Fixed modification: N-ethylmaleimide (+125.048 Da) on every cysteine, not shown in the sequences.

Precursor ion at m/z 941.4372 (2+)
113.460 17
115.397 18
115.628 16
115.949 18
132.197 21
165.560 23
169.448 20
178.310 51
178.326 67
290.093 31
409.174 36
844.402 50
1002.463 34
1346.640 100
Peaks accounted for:
* 290.093 = b3
* 844.402 = y8
* 1002.463 = y10
* 1346.640 = y14
Ranking:
1. SSDFVGSSLSATSSSTSFK: uncertain

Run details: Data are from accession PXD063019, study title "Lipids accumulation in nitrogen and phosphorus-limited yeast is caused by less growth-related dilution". Species listed for the study: Yarrowia lipolytica and Rhodotorula toruloides. Conditions of this sample: strain: IFO0880; material: cells; method: label-free data-dependent acquisition, Orbitrap Fusion Lumos. Peptides were produced with trypsin as the protease. Spectra were acquired by HCD fragmentation.